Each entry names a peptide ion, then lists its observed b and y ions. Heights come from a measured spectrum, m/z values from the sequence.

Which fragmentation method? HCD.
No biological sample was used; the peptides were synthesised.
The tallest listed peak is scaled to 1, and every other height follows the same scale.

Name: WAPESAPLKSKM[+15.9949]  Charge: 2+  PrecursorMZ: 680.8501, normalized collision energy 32
[166.0532]=0.110 <y1>
[258.1237]=0.110 <b2>
[294.1482]=0.040 <y2>
[360.2097]=0.020 <y6++>
[381.1802]=0.070 <y3>
[439.2442]=0.020 <y8++>
[503.7655]=0.040 <y9++>
[509.2752]=0.070 <y4>
[534.2797]=0.030 <b10++>
[552.2919]=1.000 <y10++>
[587.8105]=0.080 <y11++>
[622.3593]=0.020 <y5>
[642.2882]=0.020 <b6>
[719.4120]=0.430 <y6>
[790.4492]=0.090 <y7>
[877.4811]=0.290 <y8>
[1006.5237]=0.100 <y9>
[1103.5765]=0.230 <y10>
[1174.6136]=0.010 <y11>

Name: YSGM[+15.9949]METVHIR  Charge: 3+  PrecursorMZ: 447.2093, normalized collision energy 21
[175.1190]=0.050 <y1>
[213.1346]=0.030 <y3++>
[251.1026]=0.250 <b2>
[288.2030]=0.050 <y2>
[308.1241]=0.010 <b3>
[313.1927]=0.040 <y5++>
[377.7140]=0.010 <y6++>
[425.2619]=0.160 <y3>
[443.2342]=0.110 <y7++>
[455.1595]=0.020 <b4>
[516.7519]=0.090 <y8++>
[524.3303]=0.070 <y4>
[545.2626]=0.870 <y9++>
[586.2000]=0.020 <b5>
[588.7786]=1.000 <y10++>
[625.3780]=0.110 <y5>
[754.4206]=0.090 <y6>
[816.2903]=0.010 <b7>
[885.4611]=0.100 <y7>

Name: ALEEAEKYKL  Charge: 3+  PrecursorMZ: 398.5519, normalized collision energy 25
[132.1019]=0.129 <y1>
[185.1284]=0.235 <b2>
[260.1969]=0.071 <y2>
[376.2211]=0.082 <y6++>
[423.2602]=0.059 <y3>
[440.7424]=0.106 <y7++>
[443.2137]=0.012 <b4>
[505.2637]=1.000 <y8++>
[551.3552]=0.094 <y4>
[561.8057]=0.588 <y9++>
[680.3978]=0.059 <y5>
[751.4349]=0.212 <y6>
[880.4775]=0.153 <y7>
[1009.5201]=0.035 <y8>

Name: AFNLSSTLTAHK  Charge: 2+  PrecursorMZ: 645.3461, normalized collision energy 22
[147.1128]=0.110 <y1>
[219.1128]=0.190 <b2>
[284.1717]=0.080 <y2>
[333.1557]=0.500 <b3>
[355.2088]=0.100 <y3>
[446.2398]=0.250 <b4>
[456.2565]=0.090 <y4>
[533.2719]=0.110 <b5>
[536.2933]=0.570 <y10++>
[569.3406]=0.040 <y5>
[609.8275]=0.110 <y11++>
[670.3882]=0.130 <y6>
[757.4203]=0.390 <y7>
[844.4523]=1.000 <y8>
[957.5364]=0.250 <y9>
[1071.5793]=0.280 <y10>
[1143.5793]=0.100 <b11>

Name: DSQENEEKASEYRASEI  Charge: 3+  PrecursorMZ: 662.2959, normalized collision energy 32
[132.1019]=0.620 <y1>
[203.0663]=0.610 <b2>
[261.1445]=0.040 <y2>
[331.1248]=0.160 <b3>
[348.1765]=0.030 <y3>
[419.2137]=0.020 <y4>
[460.1674]=0.150 <b4>
[480.6989]=0.010 <b8++>
[574.2103]=0.040 <b5>
[575.3148]=0.210 <y5>
[577.2960]=0.320 <y10++>
[641.8173]=0.220 <y11++>
[703.2529]=0.070 <b6>
[706.3386]=0.150 <y12++>
[738.3781]=0.700 <y6>
[763.3601]=0.810 <y13++>
[783.8370]=0.050 <b13++>
[827.8814]=1.000 <y14++>
[832.2955]=0.050 <b7>
[862.8715]=0.060 <b15++>
[867.4207]=0.430 <y7>
[891.9106]=0.320 <y15++>
[927.3928]=0.210 <b16++>
[935.4267]=0.040 <y16++>
[954.4527]=0.790 <y8>
[1025.4899]=0.730 <y9>
[1031.4276]=0.040 <b9>
[1153.5848]=0.170 <y10>
[1282.6273]=0.070 <y11>